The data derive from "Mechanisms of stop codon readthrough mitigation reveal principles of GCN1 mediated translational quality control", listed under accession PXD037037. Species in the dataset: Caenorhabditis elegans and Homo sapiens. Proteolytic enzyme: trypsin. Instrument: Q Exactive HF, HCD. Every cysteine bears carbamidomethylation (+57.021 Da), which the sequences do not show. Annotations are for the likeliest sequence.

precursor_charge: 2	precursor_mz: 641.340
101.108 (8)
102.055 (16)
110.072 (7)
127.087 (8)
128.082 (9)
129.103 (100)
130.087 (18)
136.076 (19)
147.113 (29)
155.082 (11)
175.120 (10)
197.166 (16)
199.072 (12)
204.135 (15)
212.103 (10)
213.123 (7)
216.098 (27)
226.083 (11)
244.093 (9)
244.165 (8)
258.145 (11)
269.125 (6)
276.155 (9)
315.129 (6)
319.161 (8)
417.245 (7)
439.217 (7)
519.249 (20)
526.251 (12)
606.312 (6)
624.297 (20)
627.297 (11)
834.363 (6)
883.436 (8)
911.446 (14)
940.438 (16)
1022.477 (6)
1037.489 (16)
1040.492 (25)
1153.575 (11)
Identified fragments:
mz,ion
129.10,y1-H2O
147.11,y1
1040.49,y9
136.08,Y immonium
130.09,y1-NH3
102.06,E immonium
911.45,y8
526.25,y4
258.15,y2-H2O
627.30,y5
1153.58,y10
276.16,y2
101.11,a1
439.22,y3
1022.48,y9-H2O
315.13,EGQ internal
Peptide call: KIEGQVTSYEK
P(correct): 99%
Chemical formula: C56H92N14O20
Matched intensity: 53%
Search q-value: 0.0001
Species: Caenorhabditis elegans
Observed mass: 1280.665 Da